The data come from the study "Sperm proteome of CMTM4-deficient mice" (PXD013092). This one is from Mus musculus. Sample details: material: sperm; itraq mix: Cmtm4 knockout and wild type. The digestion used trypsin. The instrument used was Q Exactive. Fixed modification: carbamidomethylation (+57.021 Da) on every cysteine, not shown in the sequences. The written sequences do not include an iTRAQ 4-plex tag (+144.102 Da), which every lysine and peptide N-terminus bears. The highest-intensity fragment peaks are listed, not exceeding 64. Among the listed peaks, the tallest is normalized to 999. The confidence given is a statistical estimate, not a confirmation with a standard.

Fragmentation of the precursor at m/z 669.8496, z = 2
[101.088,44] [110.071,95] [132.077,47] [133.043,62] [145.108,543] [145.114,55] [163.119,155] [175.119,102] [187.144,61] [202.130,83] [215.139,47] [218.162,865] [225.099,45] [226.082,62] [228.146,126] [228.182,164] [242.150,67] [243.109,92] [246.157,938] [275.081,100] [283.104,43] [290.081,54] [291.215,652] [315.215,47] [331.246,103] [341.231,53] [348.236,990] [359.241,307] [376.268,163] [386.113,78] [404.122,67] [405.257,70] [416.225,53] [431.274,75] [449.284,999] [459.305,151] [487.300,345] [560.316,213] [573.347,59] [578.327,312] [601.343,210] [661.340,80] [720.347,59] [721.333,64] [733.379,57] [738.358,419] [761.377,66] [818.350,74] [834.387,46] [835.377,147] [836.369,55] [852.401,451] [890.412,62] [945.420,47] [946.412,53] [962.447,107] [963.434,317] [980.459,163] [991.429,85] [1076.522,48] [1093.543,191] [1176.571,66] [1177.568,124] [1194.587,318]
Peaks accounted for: C(cam) immonium = 133.043, cleaved tag = 145.108, a1 = 218.162, int(LQ) = 242.150, int(QN) = 243.109, b1 = 246.157, int(NC) = 275.081, int(CE) = 290.081, y1 = 291.215, a2 = 331.246, b2-H2O = 341.231, y2 = 348.236, b2 = 359.241, int(NCE-H2O) = 386.113, int(NCE) = 404.122, y3-H2O = 431.274, y3 = 449.284, a3 = 459.305, b3 = 487.300, y4-H2O = 560.316, a4 = 573.347, y4 = 578.327, b4 = 601.343, precursor-NH3²⁺ = 661.340, y5-H2O = 720.347, y5-NH3 = 721.333, a5 = 733.379, y5 = 738.358, b5 = 761.377, y6-H2O = 834.387, y6-NH3 = 835.377, y6 = 852.401, b6 = 890.412, y7-H2O = 962.447, y7-NH3 = 963.434, y7 = 980.459, y8-NH3 = 1076.522, y8 = 1093.543
Ranking:
- TLQNCETGK | 99%
Modifications: only the fixed ones; Monoisotopic mass: 1337.6853 Da; Mass error: -0.5 ppm; Share of listed intensity explained: 81%; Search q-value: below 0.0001; Taxon: Mus musculus; Observed mass: 1337.685 Da; Order not shown by the fragments: none